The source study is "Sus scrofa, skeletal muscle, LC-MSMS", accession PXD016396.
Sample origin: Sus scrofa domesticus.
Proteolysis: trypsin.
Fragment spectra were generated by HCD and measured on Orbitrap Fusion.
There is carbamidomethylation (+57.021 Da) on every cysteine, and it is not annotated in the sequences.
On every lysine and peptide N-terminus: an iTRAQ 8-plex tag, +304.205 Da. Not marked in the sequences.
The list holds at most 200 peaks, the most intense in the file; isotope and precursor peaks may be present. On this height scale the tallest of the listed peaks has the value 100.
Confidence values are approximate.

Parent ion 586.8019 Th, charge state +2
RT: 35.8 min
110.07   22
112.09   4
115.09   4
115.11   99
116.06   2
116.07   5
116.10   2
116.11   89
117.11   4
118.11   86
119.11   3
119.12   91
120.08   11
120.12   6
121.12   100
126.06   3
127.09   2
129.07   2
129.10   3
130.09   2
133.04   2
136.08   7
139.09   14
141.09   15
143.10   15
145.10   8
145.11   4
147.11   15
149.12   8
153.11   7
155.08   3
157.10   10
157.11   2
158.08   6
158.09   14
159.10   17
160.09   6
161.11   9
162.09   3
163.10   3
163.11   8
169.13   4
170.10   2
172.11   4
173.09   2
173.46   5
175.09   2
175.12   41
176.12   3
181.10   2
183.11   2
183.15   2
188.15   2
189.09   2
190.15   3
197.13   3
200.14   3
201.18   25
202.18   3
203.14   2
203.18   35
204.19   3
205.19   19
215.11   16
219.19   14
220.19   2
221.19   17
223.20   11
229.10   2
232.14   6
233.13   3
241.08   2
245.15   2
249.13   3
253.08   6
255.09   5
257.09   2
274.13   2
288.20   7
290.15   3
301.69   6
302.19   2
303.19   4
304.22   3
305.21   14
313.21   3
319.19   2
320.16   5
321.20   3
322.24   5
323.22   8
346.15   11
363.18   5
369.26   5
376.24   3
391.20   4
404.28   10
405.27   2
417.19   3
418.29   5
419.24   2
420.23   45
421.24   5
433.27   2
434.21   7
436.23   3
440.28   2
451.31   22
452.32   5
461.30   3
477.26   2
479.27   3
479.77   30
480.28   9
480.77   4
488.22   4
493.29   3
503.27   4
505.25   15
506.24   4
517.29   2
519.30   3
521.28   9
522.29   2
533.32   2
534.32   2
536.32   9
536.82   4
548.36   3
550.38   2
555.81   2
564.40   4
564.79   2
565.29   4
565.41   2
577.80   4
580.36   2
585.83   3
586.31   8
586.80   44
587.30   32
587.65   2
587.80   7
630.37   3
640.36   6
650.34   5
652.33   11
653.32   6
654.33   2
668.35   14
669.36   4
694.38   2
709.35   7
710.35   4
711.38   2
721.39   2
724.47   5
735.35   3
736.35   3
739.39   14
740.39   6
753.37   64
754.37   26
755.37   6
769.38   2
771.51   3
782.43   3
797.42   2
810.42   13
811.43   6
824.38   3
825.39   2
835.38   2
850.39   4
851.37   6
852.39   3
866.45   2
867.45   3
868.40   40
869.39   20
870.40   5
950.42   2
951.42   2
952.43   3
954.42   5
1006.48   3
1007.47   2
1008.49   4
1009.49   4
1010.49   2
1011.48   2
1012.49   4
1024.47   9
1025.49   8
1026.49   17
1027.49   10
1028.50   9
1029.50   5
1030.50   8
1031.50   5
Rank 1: DTFAAMGR
Certainty: 99%
Mods: only the fixed ones
Chemical formula: C43[13C]7H81N14[15N]O15S
Precursor mass error: -6.0 ppm
Intensity explained: 52%
Bonds covered: 7 of 7
Measured neutral mass: 1171.589 Da
Residues whose order the peaks leave open: none
Annotated peaks: 112.09 is imm R-17, 115.11 is tag reporter, 116.10 is tag reporter, 116.11 is tag reporter, 117.11 is tag reporter, 118.11 is tag reporter, 119.11 is tag reporter, 119.12 is tag reporter, 120.12 is tag reporter, 121.12 is tag reporter, 158.09 is y(1)-17, 175.12 is y(1), 176.12 is y(1)+i, 215.11 is y(2)-17, 232.14 is y(2), 320.16 is internal TFA, 346.15 is y(3)-17, 363.18 is y(3), 391.20 is internal TFAA, 417.19 is y(4)-17, 420.23 is b(1), 421.24 is b(1)+i, 434.21 is y(4), 488.22 is y(5)-17, 493.29 is a(2), 503.27 is b(2)-18, 505.25 is y(5), 521.28 is b(2), 522.29 is b(2)+i, 577.80 is parent-18^2, 586.80 is parent^2, 587.30 is parent^2+i, 587.80 is parent^2+2i, 640.36 is a(3), 650.34 is b(3)-18, 652.33 is y(6), 653.32 is y(6)+i, 654.33 is y(6)+2i, 668.35 is b(3), 669.36 is b(3)+i, 721.39 is b(4)-18, 735.35 is y(7)-18, 739.39 is b(4), 740.39 is b(4)+i, 753.37 is y(7), 754.37 is y(7)+i, 755.37 is y(7)+2i, 782.43 is a(5), 810.42 is b(5), 811.43 is b(5)+i